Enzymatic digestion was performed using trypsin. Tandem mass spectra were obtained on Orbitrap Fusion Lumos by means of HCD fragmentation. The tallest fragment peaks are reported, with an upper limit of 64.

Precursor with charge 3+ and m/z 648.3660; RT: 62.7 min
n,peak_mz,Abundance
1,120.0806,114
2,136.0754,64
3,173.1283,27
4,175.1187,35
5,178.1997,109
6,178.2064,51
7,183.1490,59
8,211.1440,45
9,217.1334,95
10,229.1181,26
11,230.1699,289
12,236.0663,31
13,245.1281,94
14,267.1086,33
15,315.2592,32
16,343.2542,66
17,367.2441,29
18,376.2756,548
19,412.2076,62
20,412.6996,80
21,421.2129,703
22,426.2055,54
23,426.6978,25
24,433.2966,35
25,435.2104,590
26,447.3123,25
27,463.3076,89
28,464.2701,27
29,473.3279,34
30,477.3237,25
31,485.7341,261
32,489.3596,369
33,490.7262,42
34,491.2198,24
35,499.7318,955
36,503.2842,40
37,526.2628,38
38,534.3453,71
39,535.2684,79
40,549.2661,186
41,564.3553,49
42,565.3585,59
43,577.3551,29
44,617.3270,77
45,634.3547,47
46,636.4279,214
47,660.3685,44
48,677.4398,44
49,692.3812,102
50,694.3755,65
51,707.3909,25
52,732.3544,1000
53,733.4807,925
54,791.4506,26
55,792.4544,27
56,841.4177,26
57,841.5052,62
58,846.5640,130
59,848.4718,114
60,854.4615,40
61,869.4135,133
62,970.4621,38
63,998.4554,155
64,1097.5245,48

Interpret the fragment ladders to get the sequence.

In neutral form, the 3+ precursor at m/z 648.3660 has a mass of 1942.076 Da.

Reading the y ions from the C-terminus, with water plus a proton (19.018) as the start:
y1 376.2756: +357.2578 = K(+229.16)
y2 489.3596: +113.0840 = L/I
y3 636.4279: +147.0683 = F
y4 733.4807: +97.0528 = P
y5 846.5640: +113.0833 = L/I
Step from the last y ion to MH+: 1096.52 = a stretch that the mass alone does not identify

Starting from a proton (1.007), the b series reads from the N-terminus:
b1 343.2542: +342.2469 = L/I with the terminal +229.16
b2 503.2842: +160.0300 = C(+57.02)
b3 617.3270: +114.0428 = N
b4 732.3544: +115.0274 = D
b5 869.4135: +137.0591 = H
b6 998.4554: +129.0419 = E
b7 1097.5245: +99.0691 = V

The matched peptide is (+229.16)-LC(+57.02)NDHEVLPFIK(+229.16), calculated mass 1942.075 Da. Caveat: nothing in these steps tells L from I.

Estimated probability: 0.99
Peak identities:
  376.2756 y1
  489.3596 y2
  636.4279 y3
  733.4807 y4
  367.2441 y4(2+)
  846.5640 y5
  343.2542 b1
  503.2842 b2
  617.3270 b3
  732.3544 b4
  869.4135 b5
  435.2104 b5(2+)
  998.4554 b6
  499.7318 b6(2+)
  1097.5245 b7
  549.2661 b7(2+)
  426.2055 b5-18(2+)
  426.6978 b5-17(2+)
  490.7262 b6-18(2+)
  491.2198 b6-17(2+)
  315.2592 a1
  841.4177 a5
  970.4621 a6
  183.1490 LP-28 internal
  211.1440 LP internal
  217.1334 PF-28 internal
  229.1181 EV internal
  245.1281 PF internal
  267.1086 HE internal
  120.0806 F immonium
  230.1699 cleaved tag